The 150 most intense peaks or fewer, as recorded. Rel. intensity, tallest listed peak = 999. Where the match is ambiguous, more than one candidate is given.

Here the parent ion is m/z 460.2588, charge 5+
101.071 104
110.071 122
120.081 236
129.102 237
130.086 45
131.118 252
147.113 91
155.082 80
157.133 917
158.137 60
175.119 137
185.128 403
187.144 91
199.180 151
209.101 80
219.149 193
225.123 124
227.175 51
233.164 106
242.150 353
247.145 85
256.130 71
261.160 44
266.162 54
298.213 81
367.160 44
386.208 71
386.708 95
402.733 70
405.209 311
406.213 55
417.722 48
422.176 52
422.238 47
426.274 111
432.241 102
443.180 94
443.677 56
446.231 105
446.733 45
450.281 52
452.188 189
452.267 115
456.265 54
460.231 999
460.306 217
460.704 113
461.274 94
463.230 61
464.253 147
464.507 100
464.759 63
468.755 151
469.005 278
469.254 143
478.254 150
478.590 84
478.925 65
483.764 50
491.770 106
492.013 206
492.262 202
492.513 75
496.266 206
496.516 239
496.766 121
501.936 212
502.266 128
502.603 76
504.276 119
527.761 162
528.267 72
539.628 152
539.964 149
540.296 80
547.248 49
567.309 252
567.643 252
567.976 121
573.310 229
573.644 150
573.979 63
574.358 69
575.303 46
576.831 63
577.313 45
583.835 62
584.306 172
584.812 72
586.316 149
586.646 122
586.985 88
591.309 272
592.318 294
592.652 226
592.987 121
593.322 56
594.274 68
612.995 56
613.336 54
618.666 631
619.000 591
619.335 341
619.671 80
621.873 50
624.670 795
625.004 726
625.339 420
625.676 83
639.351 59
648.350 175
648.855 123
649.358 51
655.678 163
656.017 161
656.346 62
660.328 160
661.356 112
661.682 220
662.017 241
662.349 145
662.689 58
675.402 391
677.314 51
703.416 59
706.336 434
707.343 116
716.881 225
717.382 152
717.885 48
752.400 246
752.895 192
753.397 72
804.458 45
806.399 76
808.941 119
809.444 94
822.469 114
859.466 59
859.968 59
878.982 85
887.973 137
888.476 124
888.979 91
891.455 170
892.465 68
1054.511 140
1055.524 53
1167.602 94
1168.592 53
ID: ALIQPGTLAHKLYGKDSVTER [99%]
Chemical formula: C102H169N29O31 | Theoretical neutral mass: 2296.2539 Da | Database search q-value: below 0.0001 | Protein's organism: Akkermansia muciniphila | Residues whose order the peaks leave open: A1-L2, T19-E20
Fragment ions: 175.119 y(1), 405.209 y(3), 504.276 y(4), 591.309 y(5), 706.336 y(6), 417.722 y(7)(2+), 891.455 y(8), 446.231 y(8)(2+), 1054.511 y(9), 527.761 y(9)(2+), 1167.602 y(10), 584.306 y(10)(2+), 648.350 y(11)(2+), 716.881 y(12)(2+), 478.254 y(12)(3+), 752.400 y(13)(2+), 501.936 y(13)(3+), 808.941 y(14)(2+), 539.628 y(14)(3+), 859.466 y(15)(2+), 573.310 y(15)(3+), 887.973 y(16)(2+), 592.318 y(16)(3+), 624.670 y(17)(3+), 185.128 b(2), 298.213 b(3), 426.274 b(4), 575.303 y(10)-H2O(2+), 639.351 y(11)-H2O(2+), 157.133 a(2), 155.082 int(PG), 199.180 int(LI-CO), 209.101 int(AH), 227.175 int(LI), 242.150 int(IQ), 256.130 int(PGT), 266.162 int(HK), 450.281 int(LAHK), 577.313 int(PGTLAH), 101.071 immonium Q, 110.071 immonium H, 158.137 a(2) 13C, 406.213 y(3) 13C, 446.733 y(8)(2+) 13C, 478.590 y(12)(3+) 13C, 478.925 y(12)(3+) 13C2, 502.266 y(13)(3+) 13C, 502.603 y(13)(3+) 13C2, 528.267 y(9)(2+) 13C, 539.964 y(14)(3+) 13C, 540.296 y(14)(3+) 13C2, 573.644 y(15)(3+) 13C, 573.979 y(15)(3+) 13C2, 584.812 y(10)(2+) 13C, 592.652 y(16)(3+) 13C, 592.987 y(16)(3+) 13C2, 593.322 y(16)(3+) 13C3, 625.004 y(17)(3+) 13C, 625.339 y(17)(3+) 13C2, 625.676 y(17)(3+) 13C3, 648.855 y(11)(2+) 13C, 649.358 y(11)(2+) 13C2, 707.343 y(6) 13C, 717.382 y(12)(2+) 13C, 717.885 y(12)(2+) 13C2, 752.895 y(13)(2+) 13C, 753.397 y(13)(2+) 13C2, 809.444 y(14)(2+) 13C, 859.968 y(15)(2+) 13C, 888.476 y(16)(2+) 13C, 888.979 y(16)(2+) 13C2, 892.465 y(8) 13C, 1055.524 y(9) 13C

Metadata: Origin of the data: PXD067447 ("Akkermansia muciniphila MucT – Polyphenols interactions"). The sample was taken from Akkermansia muciniphila ATCC BAA-835. The sample: strain: MucT (ATCC BAA-835); material: cells; medium: basal medium; treatment: vehicle control; time: 12 h. The sample was digested using trypsin. Data were collected with HCD fragmentation on Orbitrap Exploris 480.